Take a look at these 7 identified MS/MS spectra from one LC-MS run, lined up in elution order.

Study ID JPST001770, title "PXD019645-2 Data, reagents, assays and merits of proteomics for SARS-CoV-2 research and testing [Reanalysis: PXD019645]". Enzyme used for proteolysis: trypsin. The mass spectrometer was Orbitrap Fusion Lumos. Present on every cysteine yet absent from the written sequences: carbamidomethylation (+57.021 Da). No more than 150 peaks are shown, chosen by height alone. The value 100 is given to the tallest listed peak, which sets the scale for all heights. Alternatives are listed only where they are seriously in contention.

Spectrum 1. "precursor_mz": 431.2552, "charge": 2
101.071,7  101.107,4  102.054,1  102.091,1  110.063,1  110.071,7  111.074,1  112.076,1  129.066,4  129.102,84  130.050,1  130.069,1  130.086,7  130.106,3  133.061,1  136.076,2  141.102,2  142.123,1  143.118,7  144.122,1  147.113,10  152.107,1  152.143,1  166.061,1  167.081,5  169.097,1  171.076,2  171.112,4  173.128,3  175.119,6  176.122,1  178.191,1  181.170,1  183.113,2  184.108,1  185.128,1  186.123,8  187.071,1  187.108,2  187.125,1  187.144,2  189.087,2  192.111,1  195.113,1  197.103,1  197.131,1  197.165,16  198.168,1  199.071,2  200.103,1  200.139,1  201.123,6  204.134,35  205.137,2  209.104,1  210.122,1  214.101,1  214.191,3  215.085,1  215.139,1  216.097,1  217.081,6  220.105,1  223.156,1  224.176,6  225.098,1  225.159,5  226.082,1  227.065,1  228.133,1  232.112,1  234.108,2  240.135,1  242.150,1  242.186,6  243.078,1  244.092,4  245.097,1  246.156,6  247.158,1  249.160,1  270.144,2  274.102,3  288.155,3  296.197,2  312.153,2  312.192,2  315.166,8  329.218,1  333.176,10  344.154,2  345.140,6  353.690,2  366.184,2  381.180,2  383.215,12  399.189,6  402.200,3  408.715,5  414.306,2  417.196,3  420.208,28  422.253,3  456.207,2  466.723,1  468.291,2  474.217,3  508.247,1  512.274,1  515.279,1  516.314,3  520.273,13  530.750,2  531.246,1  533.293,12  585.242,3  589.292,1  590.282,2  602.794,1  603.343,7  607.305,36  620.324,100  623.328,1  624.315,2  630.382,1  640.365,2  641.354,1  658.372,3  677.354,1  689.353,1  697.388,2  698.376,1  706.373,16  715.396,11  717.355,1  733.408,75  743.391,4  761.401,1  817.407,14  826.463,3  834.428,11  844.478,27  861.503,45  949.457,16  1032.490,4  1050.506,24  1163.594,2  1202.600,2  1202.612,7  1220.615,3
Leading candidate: KLSLSEGK
Confidence in the match: very strong, 99%
Molecular formula: C37H68N10O13; Share of listed intensity explained: 58%
Assignments: 620.32: y6, 129.10: y1-H2O, 733.41: y7, 861.50: p, 204.13: y2, 420.21: y4, 533.29: y5, 715.40: b7, 333.18: y3, 147.11: y1, 315.17: y3-H2O, 186.12: y2-H2O, 130.09: y1-NH3, 217.08: internal-SE, 201.12: internal-LS, 224.18: b2-H2O, 242.19: b2, 225.16: b2-NH3, 101.11: a1, 173.13: internal-LS-CO, 274.10: internal-SEG, 402.20: y4-H2O, 417.20: internal-SLSE, 658.37: b6, 422.25: p-H2O^2+, 214.19: a2, 288.16: internal-SLS, 270.14: internal-SLS-H2O, 199.07: internal-SE-H2O, 187.11: y2-NH3, 312.19: b3-NH3, 189.09: internal-SE-CO, 640.37: b6-H2O, 183.11: internal-LS-H2O, 697.39: b7-H2O, 205.14: y2 isotope, 329.22: b3, 515.28: y5-H2O, 630.38: a6, 641.35: b6-NH3, 698.38: b7-NH3, 102.05: imm(E), 187.07: internal-EG, 187.13: y2-H2O isotope

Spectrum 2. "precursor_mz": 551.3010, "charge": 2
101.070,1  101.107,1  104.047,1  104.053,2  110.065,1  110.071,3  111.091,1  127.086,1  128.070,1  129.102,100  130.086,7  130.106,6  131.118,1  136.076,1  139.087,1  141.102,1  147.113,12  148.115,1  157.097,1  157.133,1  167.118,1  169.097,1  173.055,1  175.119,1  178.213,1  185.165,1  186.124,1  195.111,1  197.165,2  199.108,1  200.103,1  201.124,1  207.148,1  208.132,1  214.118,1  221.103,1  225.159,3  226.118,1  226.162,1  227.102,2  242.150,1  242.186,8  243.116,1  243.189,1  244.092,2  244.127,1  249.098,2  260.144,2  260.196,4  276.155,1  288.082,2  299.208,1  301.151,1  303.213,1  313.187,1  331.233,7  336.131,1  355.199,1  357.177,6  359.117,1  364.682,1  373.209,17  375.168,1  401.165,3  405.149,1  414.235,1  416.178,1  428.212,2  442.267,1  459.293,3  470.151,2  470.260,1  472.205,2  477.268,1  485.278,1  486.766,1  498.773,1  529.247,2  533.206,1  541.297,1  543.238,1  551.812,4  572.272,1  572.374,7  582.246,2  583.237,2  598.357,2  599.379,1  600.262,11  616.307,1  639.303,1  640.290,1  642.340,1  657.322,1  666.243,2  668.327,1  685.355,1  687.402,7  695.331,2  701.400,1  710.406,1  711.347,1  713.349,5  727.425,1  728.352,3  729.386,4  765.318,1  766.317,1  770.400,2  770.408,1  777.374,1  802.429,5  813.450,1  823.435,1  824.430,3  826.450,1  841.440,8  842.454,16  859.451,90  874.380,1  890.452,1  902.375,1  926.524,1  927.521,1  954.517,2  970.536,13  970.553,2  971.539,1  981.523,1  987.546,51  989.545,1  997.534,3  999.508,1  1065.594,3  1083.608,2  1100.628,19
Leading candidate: MKDQLLPEK
Confidence in the match: strong, 90%
Molecular formula: C48H84N12O15S; Share of listed intensity explained: 34%
Assignments: 129.10: y1-H2O, 373.21: y3, 842.45: y7, 147.11: y1, 130.09: y1-NH3, 130.11: y1-H2O isotope, 729.39: b6, 104.05: imm(M), 970.55: y8, 260.14: b2, 375.17: b3, 599.38: y5, 727.43: y6, 616.31: b5, 710.41: y6-NH3, 276.16: y2, 701.40: a6, 148.12: y1 isotope, 477.27: y8-NH3^2+, 101.07: imm(Q), 101.11: imm(K), 355.20: y3-H2O, 243.12: b2-NH3, 826.45: b7

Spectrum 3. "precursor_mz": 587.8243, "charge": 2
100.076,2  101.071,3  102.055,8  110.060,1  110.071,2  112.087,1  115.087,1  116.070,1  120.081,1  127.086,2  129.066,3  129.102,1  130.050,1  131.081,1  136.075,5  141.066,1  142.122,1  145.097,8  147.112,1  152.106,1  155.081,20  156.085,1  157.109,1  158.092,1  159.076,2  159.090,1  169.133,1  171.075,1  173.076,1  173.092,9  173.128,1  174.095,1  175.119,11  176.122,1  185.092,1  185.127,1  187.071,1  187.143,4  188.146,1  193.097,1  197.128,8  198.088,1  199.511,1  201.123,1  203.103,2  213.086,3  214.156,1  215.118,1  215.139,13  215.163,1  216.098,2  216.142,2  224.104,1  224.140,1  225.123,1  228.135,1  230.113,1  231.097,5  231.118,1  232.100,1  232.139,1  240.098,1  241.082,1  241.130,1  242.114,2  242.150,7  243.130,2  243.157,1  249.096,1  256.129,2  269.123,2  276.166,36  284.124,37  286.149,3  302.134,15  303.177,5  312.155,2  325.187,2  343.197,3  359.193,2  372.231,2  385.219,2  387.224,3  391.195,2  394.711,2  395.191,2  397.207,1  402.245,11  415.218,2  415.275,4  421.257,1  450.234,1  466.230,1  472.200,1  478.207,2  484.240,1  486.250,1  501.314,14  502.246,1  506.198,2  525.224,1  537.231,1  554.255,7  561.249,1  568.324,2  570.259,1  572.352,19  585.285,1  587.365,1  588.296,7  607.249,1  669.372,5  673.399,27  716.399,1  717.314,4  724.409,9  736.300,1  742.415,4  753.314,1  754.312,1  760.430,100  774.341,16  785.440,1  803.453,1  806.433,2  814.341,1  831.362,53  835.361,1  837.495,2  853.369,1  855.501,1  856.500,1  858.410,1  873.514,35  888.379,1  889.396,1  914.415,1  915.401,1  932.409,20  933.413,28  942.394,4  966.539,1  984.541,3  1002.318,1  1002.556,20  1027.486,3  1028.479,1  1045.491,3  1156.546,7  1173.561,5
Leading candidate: ATEISTAVVQR
Confidence in the match: very strong, 99%
Molecular formula: C49H87N15O18; Share of listed intensity explained: 52%
Assignments: 760.43: y7, 284.12: b3-H2O, 873.51: y8, 673.40: y6, 155.08: b2-H2O, 1002.56: y9, 572.35: y5, 302.13: b3, 501.31: y4, 175.12: y1, 402.25: y3, 173.09: b2, 102.06: imm(E), 145.10: a2, 231.10: internal-TE, 303.18: y2, 742.42: y7-H2O, 387.22: a4, 984.54: y9-H2O, 286.15: y2-NH3, 101.07: imm(Q), 213.09: internal-TE-H2O, 385.22: y3-NH3, 203.10: internal-TE-CO, 415.22: b4, 359.19: internal-STAV, 397.21: b4-H2O, 158.09: y1-NH3, 484.24: b5-H2O, 156.09: b2-H2O isotope, 201.12: internal-IS, 855.50: y8-H2O, 502.25: b5, 228.14: internal-VQ, 173.13: internal-IS-CO, 176.12: y1 isotope, 174.10: b2 isotope, 585.29: b6-H2O, 232.10: internal-TE isotope, 157.11: y1-H2O, 112.09: imm(R-NH3)

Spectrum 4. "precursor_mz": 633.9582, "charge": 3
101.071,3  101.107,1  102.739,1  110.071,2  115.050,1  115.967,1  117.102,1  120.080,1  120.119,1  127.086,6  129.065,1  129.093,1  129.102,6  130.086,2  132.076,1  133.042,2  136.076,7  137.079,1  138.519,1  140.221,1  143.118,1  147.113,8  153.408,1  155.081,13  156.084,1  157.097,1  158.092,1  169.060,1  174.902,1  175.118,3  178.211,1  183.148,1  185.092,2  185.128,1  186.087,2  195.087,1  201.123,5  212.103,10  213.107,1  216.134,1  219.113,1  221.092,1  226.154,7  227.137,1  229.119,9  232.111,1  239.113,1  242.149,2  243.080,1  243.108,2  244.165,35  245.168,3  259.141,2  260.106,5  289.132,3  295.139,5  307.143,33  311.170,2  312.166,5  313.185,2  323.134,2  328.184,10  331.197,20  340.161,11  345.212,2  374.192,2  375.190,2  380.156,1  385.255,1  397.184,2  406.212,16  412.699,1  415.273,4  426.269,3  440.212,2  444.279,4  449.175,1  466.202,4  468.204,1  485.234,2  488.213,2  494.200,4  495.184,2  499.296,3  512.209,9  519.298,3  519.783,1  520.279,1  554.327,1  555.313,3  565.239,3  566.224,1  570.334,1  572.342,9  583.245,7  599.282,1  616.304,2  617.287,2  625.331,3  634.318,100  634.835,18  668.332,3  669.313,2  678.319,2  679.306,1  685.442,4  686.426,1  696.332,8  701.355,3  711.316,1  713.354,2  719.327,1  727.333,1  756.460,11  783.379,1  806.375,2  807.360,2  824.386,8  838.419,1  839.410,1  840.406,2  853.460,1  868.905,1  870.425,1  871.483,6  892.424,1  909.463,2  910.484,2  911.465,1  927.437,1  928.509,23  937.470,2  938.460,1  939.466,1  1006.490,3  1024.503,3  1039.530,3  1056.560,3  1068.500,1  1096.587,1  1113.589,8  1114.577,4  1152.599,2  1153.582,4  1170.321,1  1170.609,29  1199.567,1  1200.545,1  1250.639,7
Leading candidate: YGLETHMETHSDNPLR
Confidence in the match: strong, 90%
Molecular formula: C80H122N24O28S; Share of listed intensity explained: 4%
Assignments: 136.08: imm(Y), 701.36: y6, 175.12: y1, 499.30: y4, 110.07: imm(H), 840.41: y14^2+, 868.91: y15^2+, 719.33: y12^2+, 221.09: b2, 385.26: y3, 1068.50: y9, 939.47: y8, 158.09: y1-NH3, 838.42: y7, 137.08: imm(Y) isotope

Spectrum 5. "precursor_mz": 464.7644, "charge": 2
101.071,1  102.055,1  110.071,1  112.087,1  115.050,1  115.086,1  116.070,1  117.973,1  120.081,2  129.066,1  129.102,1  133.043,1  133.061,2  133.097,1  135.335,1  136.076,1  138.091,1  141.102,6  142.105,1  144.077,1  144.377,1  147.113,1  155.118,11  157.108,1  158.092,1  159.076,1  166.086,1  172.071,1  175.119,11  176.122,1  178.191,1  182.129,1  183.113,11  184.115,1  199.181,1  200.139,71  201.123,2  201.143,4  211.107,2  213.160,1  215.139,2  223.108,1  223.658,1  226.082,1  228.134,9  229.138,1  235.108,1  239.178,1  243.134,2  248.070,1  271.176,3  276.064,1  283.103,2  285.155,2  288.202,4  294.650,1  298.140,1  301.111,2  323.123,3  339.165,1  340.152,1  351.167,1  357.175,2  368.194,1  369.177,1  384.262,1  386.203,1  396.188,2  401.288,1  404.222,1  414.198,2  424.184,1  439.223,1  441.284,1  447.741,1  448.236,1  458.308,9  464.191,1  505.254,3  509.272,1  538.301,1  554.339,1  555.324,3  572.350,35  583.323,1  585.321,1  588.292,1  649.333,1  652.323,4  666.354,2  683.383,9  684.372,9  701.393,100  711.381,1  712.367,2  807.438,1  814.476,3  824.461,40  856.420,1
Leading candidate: NIENGLIR
Confidence in the match: very strong, 99%
Molecular formula: C39H69N13O13; Share of listed intensity explained: 69%
Assignments: 701.39: y6, 200.14: a2, 572.35: y5, 175.12: y1, 683.38: y6-H2O, 228.13: b2, 684.37: y6-NH3, 458.31: y4, 288.20: y2, 201.14: a2 isotope, 555.32: y5-NH3, 271.18: y2-NH3, 814.48: y7, 211.11: b2-NH3, 357.18: b3, 414.20: internal-IENG, 215.14: internal-IE-CO, 285.16: internal-NGL, 243.13: internal-IE, 158.09: y1-NH3, 102.06: imm(E), 401.29: y3, 172.07: internal-NG, 384.26: y3-NH3, 340.15: b3-NH3, 441.28: y4-NH3, 339.17: b3-H2O, 229.14: b2 isotope, 176.12: y1 isotope, 157.11: y1-H2O, 112.09: imm(R-NH3), 144.08: internal-NG-CO

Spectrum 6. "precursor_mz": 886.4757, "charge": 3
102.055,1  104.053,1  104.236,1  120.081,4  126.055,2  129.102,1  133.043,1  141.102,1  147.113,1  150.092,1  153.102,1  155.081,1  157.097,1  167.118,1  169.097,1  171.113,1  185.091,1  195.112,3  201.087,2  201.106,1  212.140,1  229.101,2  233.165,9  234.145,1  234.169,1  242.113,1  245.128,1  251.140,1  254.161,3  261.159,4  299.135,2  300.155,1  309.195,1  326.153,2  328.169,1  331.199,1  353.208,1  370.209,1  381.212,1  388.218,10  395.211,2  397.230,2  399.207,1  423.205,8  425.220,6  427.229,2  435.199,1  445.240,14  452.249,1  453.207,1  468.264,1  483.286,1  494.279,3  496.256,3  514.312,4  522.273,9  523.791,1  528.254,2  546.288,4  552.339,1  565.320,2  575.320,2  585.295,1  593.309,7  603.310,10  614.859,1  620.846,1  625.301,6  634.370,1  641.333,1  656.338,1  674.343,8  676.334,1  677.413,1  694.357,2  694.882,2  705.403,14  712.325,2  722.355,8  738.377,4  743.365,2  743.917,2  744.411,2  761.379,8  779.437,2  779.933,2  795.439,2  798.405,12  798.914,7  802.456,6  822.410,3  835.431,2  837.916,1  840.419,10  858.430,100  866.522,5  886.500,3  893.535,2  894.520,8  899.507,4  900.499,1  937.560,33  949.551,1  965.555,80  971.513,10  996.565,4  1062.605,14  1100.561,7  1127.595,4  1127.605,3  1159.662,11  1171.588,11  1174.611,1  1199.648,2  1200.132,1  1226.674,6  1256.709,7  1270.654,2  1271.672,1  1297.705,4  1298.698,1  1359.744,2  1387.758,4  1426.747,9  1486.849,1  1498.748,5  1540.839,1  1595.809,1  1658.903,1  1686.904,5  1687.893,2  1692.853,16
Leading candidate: FIPRPPSVAPPPMVAEIPSAGTGPGSK
Confidence in the match: very strong, 99%
Molecular formula: C121H193N31O34S; Share of listed intensity explained: 80%
Assignments: 858.43: y10, 965.56: b9, 937.56: a9, 1692.85: y18, 445.24: y5, 1062.61: b10, 798.41: y17^2+, 1171.59: y13, 1159.66: b11, 971.51: y11, 603.31: y7, 388.22: y4, 840.42: y10-H2O, 522.27: internal-PPPMV, 233.17: a2, 894.52: b8, 423.21: internal-PPPM, 761.38: y9, 674.34: y8, 798.91: y17^2+ isotope, 1100.56: y12, 1256.71: b12, 593.31: internal-PPPMVA, 625.30: internal-PPMVAE, 425.22: internal-PPMV, 1498.75: y16, 1686.90: b16, 866.52: a8, 546.29: y6, 120.08: imm(F), 514.31: b4, 1387.76: b13, 261.16: b2, 254.16: internal-PR, 496.26: internal-PPMVA, 195.11: internal-PP, 326.15: internal-PPM, 229.10: internal-PM, 427.23: y5-H2O, 743.92: b14^2+, 779.93: b15^2+ isotope, 1270.65: y14, 201.09: internal-AE, 743.37: y9-H2O, 1687.89: b16 isotope, 779.44: b15^2+, 835.43: b16-NH3^2+, 299.14: internal-GPGS, 328.17: internal-PMV, 634.37: internal-PRPPSV, 370.21: y4-H2O, 167.12: internal-PP-CO, 171.11: internal-VA, 234.15: y2, 585.30: y7-H2O, 234.17: a2 isotope, 242.11: internal-PGS, 201.11: internal-PM-CO, 1595.81: y17, 452.25: internal-PPSVA, 900.50: b17^2+, 185.09: internal-PS, 381.21: internal-PPSV, 169.10: internal-AP, 300.16: internal-VAE, 129.10: y1-H2O, 1658.90: a16, 1540.84: b15-NH3, 641.33: internal-PMVAEI, 399.21: internal-PMVA, 483.29: b9^2+, 656.34: y8-H2O, 141.10: internal-AP-CO, 147.11: y1, 157.10: internal-PS-CO, 155.08: internal-GP, 102.06: imm(E), 104.05: imm(M)

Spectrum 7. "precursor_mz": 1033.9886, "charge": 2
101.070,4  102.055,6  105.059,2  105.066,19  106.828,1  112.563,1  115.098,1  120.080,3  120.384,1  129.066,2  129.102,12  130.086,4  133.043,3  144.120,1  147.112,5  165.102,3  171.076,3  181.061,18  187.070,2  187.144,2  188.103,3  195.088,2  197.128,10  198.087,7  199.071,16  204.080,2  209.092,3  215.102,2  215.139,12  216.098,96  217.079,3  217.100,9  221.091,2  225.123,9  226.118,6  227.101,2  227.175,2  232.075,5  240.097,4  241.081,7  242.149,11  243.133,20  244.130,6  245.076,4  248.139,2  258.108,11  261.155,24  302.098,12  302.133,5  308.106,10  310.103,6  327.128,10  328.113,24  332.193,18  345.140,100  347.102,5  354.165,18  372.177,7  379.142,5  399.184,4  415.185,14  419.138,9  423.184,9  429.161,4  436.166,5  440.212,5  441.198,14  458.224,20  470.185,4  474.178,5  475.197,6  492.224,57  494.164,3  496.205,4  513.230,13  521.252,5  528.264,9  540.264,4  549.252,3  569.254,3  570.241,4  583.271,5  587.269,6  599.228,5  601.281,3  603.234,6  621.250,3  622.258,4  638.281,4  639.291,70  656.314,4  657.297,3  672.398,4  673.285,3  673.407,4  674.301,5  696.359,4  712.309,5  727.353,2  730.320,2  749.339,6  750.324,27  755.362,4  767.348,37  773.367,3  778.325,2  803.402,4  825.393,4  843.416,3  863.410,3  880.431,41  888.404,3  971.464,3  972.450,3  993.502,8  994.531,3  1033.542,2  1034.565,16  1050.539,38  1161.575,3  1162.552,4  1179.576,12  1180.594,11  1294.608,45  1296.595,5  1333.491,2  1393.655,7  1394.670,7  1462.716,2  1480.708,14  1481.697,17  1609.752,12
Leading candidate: SQELESVDEGLLQFCANK
Confidence in the match: very strong, 99%
Molecular formula: C87H139N23O33S; Share of listed intensity explained: 73%
Assignments: 345.14: b3, 216.10: b2, 639.29: y5, 492.22: y4, 1294.61: y11, 880.43: y7, 1050.54: y9, 767.35: y6, 750.32: y6-NH3, 261.16: y2, 328.11: b3-NH3, 458.22: b4, 243.13: internal-EL, 354.17: internal-ELE-H2O, 332.19: y3, 199.07: b2-NH3, 441.20: b4-NH3, 1480.71: y13, 415.19: internal-DEGL, 1179.58: y10, 1609.75: y14, 129.10: y1-H2O, 302.10: internal-DEG, 215.14: internal-EL-CO, 258.11: internal-QE, 242.15: internal-LQ, 308.11: internal-FC, 327.13: b3-H2O, 225.12: internal-EL-H2O, 217.10: b2 isotope, 372.18: internal-ELE, 198.09: b2-H2O, 244.13: y2-NH3, 102.06: imm(E), 475.20: y4-NH3, 587.27: b5, 232.08: internal-CA, 147.11: y1, 440.21: b4-H2O, 436.17: internal-QFC, 674.30: b6, 302.13: internal-SVD, 379.14: internal-FCA, 245.08: internal-DE, 240.10: internal-QE-H2O, 101.07: imm(Q), 755.36: b7-H2O, 130.09: y1-NH3, 1162.55: y10-NH3, 570.24: b5-NH3, 863.41: y7-NH3, 188.10: a2, 569.25: b5-H2O, 133.04: imm(C(cam)), 773.37: b7, 1161.58: y10-H2O, 120.08: imm(F), 549.25: internal-LQFC, 204.08: internal-CA-CO, 187.07: internal-EG, 215.10: internal-VD, 227.18: internal-LL